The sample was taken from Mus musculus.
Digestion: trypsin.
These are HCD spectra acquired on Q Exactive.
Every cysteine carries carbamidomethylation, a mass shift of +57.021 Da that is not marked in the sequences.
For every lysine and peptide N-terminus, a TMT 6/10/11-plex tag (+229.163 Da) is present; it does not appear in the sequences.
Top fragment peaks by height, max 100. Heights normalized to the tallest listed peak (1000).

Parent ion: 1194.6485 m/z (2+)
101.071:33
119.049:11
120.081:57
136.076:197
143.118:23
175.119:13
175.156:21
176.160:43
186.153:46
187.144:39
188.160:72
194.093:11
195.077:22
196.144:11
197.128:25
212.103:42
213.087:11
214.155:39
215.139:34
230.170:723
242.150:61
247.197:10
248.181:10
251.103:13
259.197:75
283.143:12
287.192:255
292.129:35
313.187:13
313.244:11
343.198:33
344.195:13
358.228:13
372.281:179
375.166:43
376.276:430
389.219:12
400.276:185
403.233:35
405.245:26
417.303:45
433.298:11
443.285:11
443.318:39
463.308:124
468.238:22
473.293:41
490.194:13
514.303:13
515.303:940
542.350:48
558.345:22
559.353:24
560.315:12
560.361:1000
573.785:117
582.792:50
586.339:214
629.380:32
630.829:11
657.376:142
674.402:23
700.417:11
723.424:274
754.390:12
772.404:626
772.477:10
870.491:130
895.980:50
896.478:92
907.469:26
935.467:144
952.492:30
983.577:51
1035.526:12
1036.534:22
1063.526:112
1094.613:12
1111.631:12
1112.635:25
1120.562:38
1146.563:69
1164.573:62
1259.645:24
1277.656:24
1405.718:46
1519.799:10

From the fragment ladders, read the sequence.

From precursor m/z 1194.6485 and charge 2+, the neutral mass comes to 2387.282 Da.

Take water plus a proton (19.018) as the start and read the y series from the C-terminus:
y1 376.276: +357.258 = K(+229.16)
y2 463.308: +87.032 = S
y3 560.361: +97.053 = P
y4 723.424: +163.063 = Y
y5 870.491: +147.067 = F
y6 983.577: +113.086 = L/I
y7 1111.631: +128.054 = Q
MH+ - last y ion: 1276.66 = a stretch that the mass alone does not identify

From the N-terminus, the b series, with one proton (1.007) as its origin:
b1 287.192: +286.185 = G with the terminal +229.16
b2 400.276: +113.084 = L/I
b3 515.303: +115.027 = D
b4 586.339: +71.036 = A
b5 657.376: +71.037 = A
b6 772.404: +115.028 = D
b7 935.467: +163.063 = Y
b8 1063.526: +128.059 = Q
b9 1164.573: +101.047 = T
b10 1277.656: +113.083 = L/I
b11 1405.718: +128.062 = Q

Match: GIDAADYQTIQIFYPSK, calculated mass 2387.278 Da. These steps cannot tell L from I.

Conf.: confident
Peak assignments: 376.276 (y1 +K); 463.308 (y2 +S); 560.361 (y3 +P); 723.424 (y4 +Y); 870.491 (y5 +F); 983.577 (y6 +I); 1111.631 (y7 +Q); 287.192 (b1 +G); 400.276 (b2 +I); 515.303 (b3 +D); 586.339 (b4 +A); 657.376 (b5 +A); 772.404 (b6 +D); 935.467 (b7 +Y); 1063.526 (b8 +Q); 1164.573 (b9 +T); 1277.656 (b10 +I); 1405.718 (b11 +Q); 542.350 (y3-18); 1094.613 (y7-17); 754.390 (b6-18); 1146.563 (b9-18); 1259.645 (b10-18); 259.197 (a1); 372.281 (a2); 558.345 (a4); 629.380 (a5); 907.469 (a7); 1035.526 (a8); 187.144 (internal TI-28); 197.128 (internal TI-18); 214.155 (internal IQ-28); 215.139 (internal TI); 242.150 (internal IQ); 292.129 (internal YQ); 343.198 (internal QTI); 389.219 (internal QIF); 101.071 (Imm-Q); 120.081 (Imm-F); 136.076 (Imm-Y); 230.170 (cleaved tag)